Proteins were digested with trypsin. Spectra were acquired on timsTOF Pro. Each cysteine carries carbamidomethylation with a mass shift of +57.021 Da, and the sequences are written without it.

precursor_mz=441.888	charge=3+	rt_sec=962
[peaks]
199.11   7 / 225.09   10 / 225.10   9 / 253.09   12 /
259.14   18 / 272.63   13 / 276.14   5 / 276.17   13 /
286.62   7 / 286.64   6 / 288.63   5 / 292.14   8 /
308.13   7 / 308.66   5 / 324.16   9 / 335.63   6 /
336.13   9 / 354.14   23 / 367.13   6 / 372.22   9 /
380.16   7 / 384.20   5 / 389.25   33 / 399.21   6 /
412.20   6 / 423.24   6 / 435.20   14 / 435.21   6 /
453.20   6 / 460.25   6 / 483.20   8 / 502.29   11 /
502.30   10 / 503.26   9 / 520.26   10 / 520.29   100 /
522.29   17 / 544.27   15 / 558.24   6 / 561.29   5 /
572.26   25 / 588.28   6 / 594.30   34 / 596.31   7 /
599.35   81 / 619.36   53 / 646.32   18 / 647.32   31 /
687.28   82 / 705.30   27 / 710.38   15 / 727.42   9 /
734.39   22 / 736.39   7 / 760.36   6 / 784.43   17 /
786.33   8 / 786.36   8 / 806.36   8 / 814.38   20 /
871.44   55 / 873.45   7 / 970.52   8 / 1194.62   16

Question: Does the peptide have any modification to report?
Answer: Modifications to report: none.

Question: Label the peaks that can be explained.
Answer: 225.10 = int(SH), 259.14 = y2-NH3, 276.17 = y2, 286.64 = b5-H2O++, 324.16 = int(SHV), 336.13 = b3-H2O, 354.14 = b3, 372.22 = y3-NH3, 389.25 = y3, 435.20 = b4-H2O, 453.20 = b4, 483.20 = int(HDVM), 502.29 = y4-H2O, 503.26 = y4-NH3, 520.29 = y4, 572.26 = b5-H2O, 619.36 = y5, 687.28 = b6-H2O, 705.30 = b6, 734.39 = y6, 786.36 = b7-H2O, 871.44 = y7, 970.52 = y8, 1194.62 = y10

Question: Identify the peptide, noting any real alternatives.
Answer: ESHVHDVMITR
Confidence: 99%